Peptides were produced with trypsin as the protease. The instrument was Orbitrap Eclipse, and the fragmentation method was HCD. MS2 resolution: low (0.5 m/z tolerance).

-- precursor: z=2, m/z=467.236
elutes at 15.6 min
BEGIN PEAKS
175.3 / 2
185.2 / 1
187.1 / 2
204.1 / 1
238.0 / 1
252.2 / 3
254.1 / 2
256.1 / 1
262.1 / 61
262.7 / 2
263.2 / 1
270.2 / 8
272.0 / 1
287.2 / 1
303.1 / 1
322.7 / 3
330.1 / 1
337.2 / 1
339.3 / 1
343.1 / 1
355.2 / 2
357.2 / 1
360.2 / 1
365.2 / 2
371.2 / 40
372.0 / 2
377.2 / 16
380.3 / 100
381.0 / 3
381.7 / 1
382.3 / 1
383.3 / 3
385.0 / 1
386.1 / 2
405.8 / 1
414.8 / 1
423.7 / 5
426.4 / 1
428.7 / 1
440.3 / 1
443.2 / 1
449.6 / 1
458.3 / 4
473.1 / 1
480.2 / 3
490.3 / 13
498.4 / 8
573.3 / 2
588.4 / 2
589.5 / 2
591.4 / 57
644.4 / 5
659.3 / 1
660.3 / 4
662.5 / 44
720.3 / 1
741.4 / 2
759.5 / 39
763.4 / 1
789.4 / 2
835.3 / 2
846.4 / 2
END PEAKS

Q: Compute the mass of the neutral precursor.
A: 932.457 Da, obtained as 2 × (m/z − 1.00728).

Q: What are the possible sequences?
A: SSSVDSVPR (high, 90%) or SVSDSSVPR (very low, 10%)
The evidence is split between these peptides.

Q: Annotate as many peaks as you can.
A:
371.2	y3
759.5	y7
380.3	y7++
846.4	y8
423.7	y8++
262.1	b3
662.5	b7
644.4	b7-H2O
372.0	y3 M+1

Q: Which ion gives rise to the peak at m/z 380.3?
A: m/z 380.3, ion y7++, the last 7 residues (SVDSVPR), charge 2+.

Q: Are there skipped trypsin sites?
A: No, none.

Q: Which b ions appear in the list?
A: b3 and b7.